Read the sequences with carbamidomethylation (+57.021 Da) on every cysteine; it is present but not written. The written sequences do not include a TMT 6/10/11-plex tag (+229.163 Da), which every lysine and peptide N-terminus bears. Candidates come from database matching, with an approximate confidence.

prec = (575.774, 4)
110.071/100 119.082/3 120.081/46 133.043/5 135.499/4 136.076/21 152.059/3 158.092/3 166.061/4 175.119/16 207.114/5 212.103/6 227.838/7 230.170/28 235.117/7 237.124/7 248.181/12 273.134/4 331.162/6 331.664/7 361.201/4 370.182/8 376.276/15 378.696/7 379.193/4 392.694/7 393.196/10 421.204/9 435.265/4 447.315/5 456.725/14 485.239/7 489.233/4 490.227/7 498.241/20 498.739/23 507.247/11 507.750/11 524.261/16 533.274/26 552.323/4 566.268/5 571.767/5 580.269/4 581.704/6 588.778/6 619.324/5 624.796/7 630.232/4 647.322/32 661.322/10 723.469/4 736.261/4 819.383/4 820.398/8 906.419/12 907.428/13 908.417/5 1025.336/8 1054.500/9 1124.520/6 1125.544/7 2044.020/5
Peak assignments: 175.119 y1, 361.201 y2, 524.261 y3, 661.322 y4, 331.162 y4 2+, 819.383 y6, 906.419 y7, 1124.520 y9, 533.274 b3, 647.322 b4, 392.694 b5 2+, 421.204 b6 2+, 456.725 b7 2+, 507.247 b8 2+, 588.778 b9 2+, 158.092 y1-NH3, 498.241 b8-H2O 2+, 498.739 b8-NH3 2+, 580.269 b9-NH3 2+, 619.324 a4, 110.071 Imm-H, 120.081 Imm-F, 136.076 Imm-Y, 230.170 tag ion, 507.750 b8 2+ isotope, 907.428 y7 isotope
Assignment: TSDNHGATYAFSGTHYWR
Reliability: firm
Competing matches: nothing close
PTMs: only the fixed ones
Theoretical neutral mass: 2299.0609 Da
Backbone bonds with an ion: 13 of 17
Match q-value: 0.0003
Protein match: Hemopexin (HPX, P02790)
Protein positions: 267-284
Precursor neutral mass: 2299.067 Da
Specificity: one end was not made by the enzyme
Residues whose order the peaks leave open: T1-D3, A10-F11, G13-T14

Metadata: The sample was sourced from Homo sapiens. Sample details: material: vitreous humor. Protein cleavage by trypsin. Run on Orbitrap Exploris 480, fragmented with HCD.